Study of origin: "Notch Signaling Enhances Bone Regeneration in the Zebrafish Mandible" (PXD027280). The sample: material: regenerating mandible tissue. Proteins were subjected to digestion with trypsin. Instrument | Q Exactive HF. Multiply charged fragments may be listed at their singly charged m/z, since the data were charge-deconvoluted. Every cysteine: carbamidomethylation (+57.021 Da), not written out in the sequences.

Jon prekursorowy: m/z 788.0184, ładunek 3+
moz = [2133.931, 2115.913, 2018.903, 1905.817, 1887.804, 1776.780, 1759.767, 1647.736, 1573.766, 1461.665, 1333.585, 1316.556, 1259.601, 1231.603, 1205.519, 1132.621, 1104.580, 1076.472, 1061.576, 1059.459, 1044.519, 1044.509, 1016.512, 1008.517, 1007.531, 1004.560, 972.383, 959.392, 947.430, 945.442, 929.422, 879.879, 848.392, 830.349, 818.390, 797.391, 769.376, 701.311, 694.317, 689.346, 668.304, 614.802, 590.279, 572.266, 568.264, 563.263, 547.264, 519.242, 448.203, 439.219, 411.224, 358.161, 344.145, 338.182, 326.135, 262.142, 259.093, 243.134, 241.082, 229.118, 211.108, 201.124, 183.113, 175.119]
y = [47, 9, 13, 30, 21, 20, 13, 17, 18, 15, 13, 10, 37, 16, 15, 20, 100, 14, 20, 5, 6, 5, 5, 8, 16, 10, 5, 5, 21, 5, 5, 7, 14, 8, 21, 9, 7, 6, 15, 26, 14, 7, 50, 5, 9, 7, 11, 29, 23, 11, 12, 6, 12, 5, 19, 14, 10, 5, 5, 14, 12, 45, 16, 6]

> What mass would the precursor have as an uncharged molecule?
Take the m/z, subtract 1.00728, multiply what remains by 3, and you get 2361.033 Da.

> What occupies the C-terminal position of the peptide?
It is lysine (K).

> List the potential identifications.
EVDLEEGEKQEEEEVAAGEDK - very strong

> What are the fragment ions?
262.142 (y_2), 448.203 (y_4), 519.242 (y_5), 590.279 (y_6), 689.346 (y_7), 818.390 (y_8), 947.430 (y_9), 1076.472 (y_10), 1205.519 (y_11), 1333.585 (y_12), 1461.665 (y_13), 1647.736 (y_15), 1776.780 (y_16), 1905.817 (y_17), 2018.903 (y_18), 2133.931 (y_19), 229.118 (b_2), 344.145 (b_3), 572.266 (y_6-18), 929.422 (y_9-18), 1316.556 (y_12-17), 879.879 (y_16-18^2), 1887.804 (y_17-18), 2115.913 (y_19-18), 211.108 (b_2-18), 326.135 (b_3-18), 439.219 (b_4-18), 568.264 (b_5-18), 201.124 (a_2), 241.082 (internal EE-18), 243.134 (internal LE), 259.093 (internal EE), 358.161 (internal DLE)

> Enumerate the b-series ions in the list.
b2 and b3.

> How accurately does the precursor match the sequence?
Since the calculated m/z is 788.0187, the error works out to -0.4 ppm.